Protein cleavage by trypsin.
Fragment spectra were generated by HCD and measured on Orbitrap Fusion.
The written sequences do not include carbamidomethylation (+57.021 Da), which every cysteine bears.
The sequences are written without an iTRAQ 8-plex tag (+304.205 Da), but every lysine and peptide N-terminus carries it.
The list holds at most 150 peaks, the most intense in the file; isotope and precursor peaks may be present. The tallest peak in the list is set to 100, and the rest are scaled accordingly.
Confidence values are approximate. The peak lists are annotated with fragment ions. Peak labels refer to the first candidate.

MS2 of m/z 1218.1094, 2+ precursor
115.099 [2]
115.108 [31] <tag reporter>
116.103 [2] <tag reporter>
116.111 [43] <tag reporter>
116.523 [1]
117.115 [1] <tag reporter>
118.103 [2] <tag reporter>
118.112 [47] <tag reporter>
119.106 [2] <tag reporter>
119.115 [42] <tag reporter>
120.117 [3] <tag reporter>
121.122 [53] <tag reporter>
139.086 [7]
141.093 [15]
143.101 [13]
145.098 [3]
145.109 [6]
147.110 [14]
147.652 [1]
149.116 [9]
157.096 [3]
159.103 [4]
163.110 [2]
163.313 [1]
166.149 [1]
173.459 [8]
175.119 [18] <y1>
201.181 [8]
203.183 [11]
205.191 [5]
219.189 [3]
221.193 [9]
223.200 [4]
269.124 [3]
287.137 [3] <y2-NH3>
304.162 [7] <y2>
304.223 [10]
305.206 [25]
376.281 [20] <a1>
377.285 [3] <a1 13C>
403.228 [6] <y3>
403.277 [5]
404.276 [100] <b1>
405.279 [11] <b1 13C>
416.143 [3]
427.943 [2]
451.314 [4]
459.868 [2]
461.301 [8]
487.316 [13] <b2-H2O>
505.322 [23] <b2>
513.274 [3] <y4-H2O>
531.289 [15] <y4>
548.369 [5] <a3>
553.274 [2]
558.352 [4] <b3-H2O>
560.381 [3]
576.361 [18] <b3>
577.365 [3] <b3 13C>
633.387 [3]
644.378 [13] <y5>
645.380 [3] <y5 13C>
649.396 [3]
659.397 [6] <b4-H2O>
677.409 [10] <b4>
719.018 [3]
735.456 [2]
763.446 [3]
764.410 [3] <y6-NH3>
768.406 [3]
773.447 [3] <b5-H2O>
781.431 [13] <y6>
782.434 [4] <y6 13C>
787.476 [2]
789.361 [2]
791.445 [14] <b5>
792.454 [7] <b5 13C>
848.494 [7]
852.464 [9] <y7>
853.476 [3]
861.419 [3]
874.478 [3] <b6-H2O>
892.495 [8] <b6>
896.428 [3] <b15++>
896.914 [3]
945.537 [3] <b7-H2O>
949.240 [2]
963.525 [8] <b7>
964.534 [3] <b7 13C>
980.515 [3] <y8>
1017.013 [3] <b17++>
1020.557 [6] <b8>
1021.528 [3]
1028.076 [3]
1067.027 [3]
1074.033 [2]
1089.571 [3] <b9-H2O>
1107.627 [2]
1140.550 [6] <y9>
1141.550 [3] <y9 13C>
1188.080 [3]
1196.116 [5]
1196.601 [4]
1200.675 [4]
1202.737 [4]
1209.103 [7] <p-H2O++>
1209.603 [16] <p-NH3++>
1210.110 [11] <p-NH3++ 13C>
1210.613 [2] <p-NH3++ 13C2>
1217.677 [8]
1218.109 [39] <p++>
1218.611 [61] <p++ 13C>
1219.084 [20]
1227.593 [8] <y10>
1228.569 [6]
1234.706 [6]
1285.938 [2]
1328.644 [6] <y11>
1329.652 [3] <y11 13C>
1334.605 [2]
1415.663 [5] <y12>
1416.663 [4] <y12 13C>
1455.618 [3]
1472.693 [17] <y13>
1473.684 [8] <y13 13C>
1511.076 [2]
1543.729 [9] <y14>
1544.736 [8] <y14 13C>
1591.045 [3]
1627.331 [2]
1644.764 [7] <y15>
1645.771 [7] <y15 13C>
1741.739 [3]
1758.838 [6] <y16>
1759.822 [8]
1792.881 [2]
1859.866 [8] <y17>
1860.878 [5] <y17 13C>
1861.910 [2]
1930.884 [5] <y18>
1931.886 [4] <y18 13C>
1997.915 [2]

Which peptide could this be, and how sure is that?
1. VTATNTAGSTSCQAHLQVER: 0.99

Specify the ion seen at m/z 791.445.
Ion b5 is the peak at m/z 791.445: the first 5 residues (VTATN), charge 1+.

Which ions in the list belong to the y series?
y1, y2, y3, y4, y5, y6, y7, y8, y9, y10, y11, y12, y13, y14, y15, y16, y17 and y18.

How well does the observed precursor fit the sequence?
m/z (calc) = 1218.1161; error = -5.5 ppm.

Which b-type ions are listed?
b1, b2, b3, b4, b5, b6, b7, b8, b15 and b17.